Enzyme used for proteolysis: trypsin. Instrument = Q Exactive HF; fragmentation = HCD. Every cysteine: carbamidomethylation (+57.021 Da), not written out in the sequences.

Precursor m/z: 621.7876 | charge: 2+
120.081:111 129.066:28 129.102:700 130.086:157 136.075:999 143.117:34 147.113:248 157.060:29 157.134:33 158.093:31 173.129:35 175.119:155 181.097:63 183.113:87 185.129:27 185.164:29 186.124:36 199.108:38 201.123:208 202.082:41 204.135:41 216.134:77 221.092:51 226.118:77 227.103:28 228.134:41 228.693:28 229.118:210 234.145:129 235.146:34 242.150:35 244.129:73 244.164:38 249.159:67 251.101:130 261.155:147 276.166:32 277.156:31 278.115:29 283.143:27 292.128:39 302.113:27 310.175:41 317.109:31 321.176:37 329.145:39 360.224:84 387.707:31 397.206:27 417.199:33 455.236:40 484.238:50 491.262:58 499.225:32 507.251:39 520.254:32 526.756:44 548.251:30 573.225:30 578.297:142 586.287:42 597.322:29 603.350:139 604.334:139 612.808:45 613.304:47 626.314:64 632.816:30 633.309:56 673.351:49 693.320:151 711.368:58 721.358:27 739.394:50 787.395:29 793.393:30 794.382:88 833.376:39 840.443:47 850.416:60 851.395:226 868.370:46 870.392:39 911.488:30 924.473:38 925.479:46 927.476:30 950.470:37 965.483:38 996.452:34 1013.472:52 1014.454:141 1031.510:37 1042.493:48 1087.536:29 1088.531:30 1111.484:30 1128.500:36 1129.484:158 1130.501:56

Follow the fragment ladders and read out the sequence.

For the precursor at m/z 621.7876 in charge state 2+, the neutral mass is 1241.561 Da.

y series, reading in from the C-terminus, initial value water plus a proton (19.018):
y1 147.113: +128.095 = K
y2 261.155: +114.042 = N
y3 360.224: +99.069 = V
y4 491.262: +131.038 = M
y5 578.297: +87.035 = S
y6 693.320: +115.023 = tentatively D
y8 851.395: +158.075 = maybe A + S, or G + T; order not shown
y9 1014.454: +163.059 = Y
y10 1129.484: +115.030 = D
The whole peptide (MH+) lies 113.08 above the last y ion, matching L/I

So far the sequence reads LDY[gap 158.075][gap 115.023]SMVNK, with masses in place of the unread parts. L = Leu or Ile.

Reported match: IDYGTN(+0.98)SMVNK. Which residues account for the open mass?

158.075 = GT (calculated 158.069)
115.023 = N(+0.98) (calculated 115.027)
Whole peptide: calculated 1241.560 Da, measured 1241.561.

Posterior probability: 99%
Peak annotations:
129.102 → y1-H2O
130.086 → y1-NH3
136.075 → Imm-Y
147.113 → y1
201.123 → a2
221.092 → int. YG
229.118 → b2
244.129 → y2-NH3
261.155 → y2
360.224 → y3
417.199 → y8-H2O^2+
491.262 → y4
578.297 → y5
693.320 → y6
833.376 → y8-H2O
851.395 → y8
996.452 → y9-H2O
1014.454 → y9
1111.484 → y10-H2O
1129.484 → y10